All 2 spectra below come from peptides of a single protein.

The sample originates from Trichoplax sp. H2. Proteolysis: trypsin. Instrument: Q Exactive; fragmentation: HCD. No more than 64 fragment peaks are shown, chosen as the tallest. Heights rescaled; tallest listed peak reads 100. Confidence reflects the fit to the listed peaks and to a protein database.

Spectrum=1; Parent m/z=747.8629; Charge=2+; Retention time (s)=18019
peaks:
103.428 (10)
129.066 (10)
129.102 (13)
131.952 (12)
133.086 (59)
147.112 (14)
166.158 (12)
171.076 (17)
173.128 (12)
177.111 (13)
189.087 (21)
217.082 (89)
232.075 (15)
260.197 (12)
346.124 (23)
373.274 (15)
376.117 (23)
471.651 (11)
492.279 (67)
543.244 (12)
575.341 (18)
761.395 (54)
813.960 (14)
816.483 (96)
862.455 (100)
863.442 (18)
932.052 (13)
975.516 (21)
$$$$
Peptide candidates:
- TDESSLTGESDLIK (confident, 99%)
Ion assignments: y1 (147.112), y2 (260.197), y3 (373.274), y5 (575.341), y7 (761.395), y8 (862.455), y9 (975.516), b2 (217.082), b3 (346.124), y1-H2O (129.102), a2 (189.087)

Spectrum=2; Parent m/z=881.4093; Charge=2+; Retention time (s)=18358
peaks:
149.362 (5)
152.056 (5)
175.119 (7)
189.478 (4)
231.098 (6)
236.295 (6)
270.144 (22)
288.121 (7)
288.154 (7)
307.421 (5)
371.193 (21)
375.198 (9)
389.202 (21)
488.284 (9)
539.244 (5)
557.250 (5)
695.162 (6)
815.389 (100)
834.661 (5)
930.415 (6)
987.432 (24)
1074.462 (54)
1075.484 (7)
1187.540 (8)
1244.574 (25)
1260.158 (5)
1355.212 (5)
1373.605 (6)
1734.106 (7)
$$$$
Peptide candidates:
- SSITEGLSGDPDDIAER (confident, 99%)
Ion assignments: y1 (175.119), y3 (375.198), y4 (488.284), y7 (815.389), y8 (930.415), y9 (987.432), y10 (1074.462), y11 (1187.540), y12 (1244.574), y13 (1373.605), b3 (288.154), b4 (389.202), b3-H2O (270.144), b4-H2O (371.193), b6-H2O (557.250), TE internal (231.098), TEG internal (288.121)

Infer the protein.
Calcium-transporting ATPase (TRIADDRAFT_25320, B3RY00, Trichoplax adhaerens).

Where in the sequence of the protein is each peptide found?
SSITEGLSGDPDDIAER (44-60), TDESSLTGESDLIK (199-212).

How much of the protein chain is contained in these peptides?
31 out of 1038 residues (3%).